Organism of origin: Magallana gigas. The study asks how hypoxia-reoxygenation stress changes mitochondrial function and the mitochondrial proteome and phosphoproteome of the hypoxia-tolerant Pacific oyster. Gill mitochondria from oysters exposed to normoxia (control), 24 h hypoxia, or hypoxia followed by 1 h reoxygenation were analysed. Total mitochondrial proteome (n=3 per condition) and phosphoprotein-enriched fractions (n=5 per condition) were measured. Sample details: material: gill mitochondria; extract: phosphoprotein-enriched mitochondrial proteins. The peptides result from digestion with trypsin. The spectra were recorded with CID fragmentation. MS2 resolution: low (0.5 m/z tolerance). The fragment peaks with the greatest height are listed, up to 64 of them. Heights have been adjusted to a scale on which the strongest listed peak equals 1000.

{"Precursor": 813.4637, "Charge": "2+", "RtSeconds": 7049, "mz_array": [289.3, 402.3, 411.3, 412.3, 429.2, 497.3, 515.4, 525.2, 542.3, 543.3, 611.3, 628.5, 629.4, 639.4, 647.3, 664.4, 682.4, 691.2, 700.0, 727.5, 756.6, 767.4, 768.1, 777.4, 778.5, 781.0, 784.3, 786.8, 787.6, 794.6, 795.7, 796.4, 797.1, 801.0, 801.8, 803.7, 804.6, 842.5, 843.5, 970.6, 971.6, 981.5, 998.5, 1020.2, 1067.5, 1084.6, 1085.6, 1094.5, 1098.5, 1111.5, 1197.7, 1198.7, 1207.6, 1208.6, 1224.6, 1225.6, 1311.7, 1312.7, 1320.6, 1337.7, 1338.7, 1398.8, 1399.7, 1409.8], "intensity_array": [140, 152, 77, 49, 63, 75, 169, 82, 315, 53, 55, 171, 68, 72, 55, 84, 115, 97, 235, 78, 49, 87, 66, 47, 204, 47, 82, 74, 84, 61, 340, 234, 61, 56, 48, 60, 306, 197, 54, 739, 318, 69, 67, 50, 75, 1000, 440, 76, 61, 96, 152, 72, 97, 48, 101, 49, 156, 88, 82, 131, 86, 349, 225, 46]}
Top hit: (+57.02)-GLSNINQDVLLLAAK (55%); something else (45%)
Neutral mass: 1624.913 Da
Assignments: 289.3 (y3); 402.3 (y4); 515.4 (y5); 628.5 (y6); 727.5 (y7); 842.5 (y8); 970.6 (y9); 1084.6 (y10); 1197.7 (y11); 1311.7 (y12); 1398.8 (y13); 700.0 (y13^2+); 756.6 (y14^2+); 429.2 (b4); 542.3 (b5); 784.3 (b7); 998.5 (b9); 1111.5 (b10); 1224.6 (b11); 1337.7 (b12); 497.3 (y5-H2O); 1067.5 (y10-NH3); 411.3 (b4-H2O); 525.2 (b5-NH3); 639.4 (b6-NH3); 767.4 (b7-NH3); 981.5 (b9-NH3); 1094.5 (b10-NH3); 1207.6 (b11-NH3); 1320.6 (b12-NH3); 804.6 (precursor-H2O^2+); 543.3 (b5 iso1); 629.4 (y6 iso1); 843.5 (y8 iso1); 971.6 (y9 iso1); 1085.6 (y10 iso1); 1198.7 (y11 iso1); 1208.6 (b11-NH3 iso1); 1225.6 (b11 iso1); 1312.7 (y12 iso1); 1338.7 (b12 iso1); 1399.7 (y13 iso1)